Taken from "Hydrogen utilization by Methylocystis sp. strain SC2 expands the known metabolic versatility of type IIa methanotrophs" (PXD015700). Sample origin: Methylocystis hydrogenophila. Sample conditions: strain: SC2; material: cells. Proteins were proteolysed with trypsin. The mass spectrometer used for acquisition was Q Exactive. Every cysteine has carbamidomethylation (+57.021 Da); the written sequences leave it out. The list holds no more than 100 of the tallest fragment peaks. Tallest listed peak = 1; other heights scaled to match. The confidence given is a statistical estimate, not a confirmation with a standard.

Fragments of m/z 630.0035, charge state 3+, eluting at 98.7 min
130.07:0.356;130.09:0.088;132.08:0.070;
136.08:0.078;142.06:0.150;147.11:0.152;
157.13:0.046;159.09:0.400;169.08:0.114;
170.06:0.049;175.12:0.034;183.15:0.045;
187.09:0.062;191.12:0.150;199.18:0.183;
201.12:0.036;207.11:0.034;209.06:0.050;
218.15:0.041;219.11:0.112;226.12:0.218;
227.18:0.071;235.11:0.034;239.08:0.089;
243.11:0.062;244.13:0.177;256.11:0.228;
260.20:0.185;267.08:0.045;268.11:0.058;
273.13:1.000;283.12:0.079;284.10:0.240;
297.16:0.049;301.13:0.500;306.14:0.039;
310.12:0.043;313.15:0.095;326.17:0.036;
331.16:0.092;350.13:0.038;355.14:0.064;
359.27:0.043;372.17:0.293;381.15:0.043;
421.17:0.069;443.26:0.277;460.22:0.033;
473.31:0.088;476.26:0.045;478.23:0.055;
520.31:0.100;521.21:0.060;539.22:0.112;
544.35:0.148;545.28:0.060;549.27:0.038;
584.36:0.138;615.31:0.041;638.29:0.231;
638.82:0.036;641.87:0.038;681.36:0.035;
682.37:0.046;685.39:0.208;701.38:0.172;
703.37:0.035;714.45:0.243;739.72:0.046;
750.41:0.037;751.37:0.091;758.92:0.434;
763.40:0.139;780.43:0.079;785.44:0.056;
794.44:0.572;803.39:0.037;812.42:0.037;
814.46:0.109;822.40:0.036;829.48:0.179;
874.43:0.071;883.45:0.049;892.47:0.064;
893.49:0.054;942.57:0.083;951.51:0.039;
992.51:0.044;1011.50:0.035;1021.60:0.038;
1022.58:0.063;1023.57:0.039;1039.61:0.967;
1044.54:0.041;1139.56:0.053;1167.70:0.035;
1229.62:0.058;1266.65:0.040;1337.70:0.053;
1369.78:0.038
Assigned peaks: 147.11 -> y1 +K | 260.20 -> y2 +L | 359.27 -> y3 +V | 473.31 -> y4 +N | 544.35 -> y5 +A | 714.45 -> y7 +GL | 829.48 -> y8 +D | 942.57 -> y9 +L | 1039.61 -> y10 +P | 520.31 -> y10++ | 1167.70 -> y11 +K | 584.36 -> y11++ | 641.87 -> y12++ +D | 1369.78 -> y13 +S | 685.39 -> y13++ | 758.92 -> y14++ +F | 794.44 -> y15++ +A | 301.13 -> b2 +NW | 372.17 -> b3 +A | 130.09 -> y1-NH3 | 1021.60 -> y10-H2O | 1022.58 -> y10-NH3 | 750.41 -> y14-NH3++ | 785.44 -> y15-H2O++ | 283.12 -> b2-H2O | 284.10 -> b2-NH3 | 355.14 -> b3-NH3 | 273.13 -> a2 | 191.12 -> AF-CO internal | 207.11 -> FS-CO internal | 219.11 -> AF internal | 235.11 -> FS internal | 244.13 -> DK internal | 306.14 -> AFS internal | 313.15 -> SDK-H2O internal | 326.17 -> PLD internal | 331.16 -> SDK internal | 350.13 -> FSD internal | 421.17 -> AFSD internal | 478.23 -> FSDK internal | 159.09 -> imm. W
Top candidate: NWAFSDKPLDGLANVLK, 0.99
Modifications: none | Mass error: -0.2 ppm | Cleavages seen: 14 of 16 | Measured neutral mass: 1886.989 Da | Residues the ladder does not order: N1-W2, G11-L12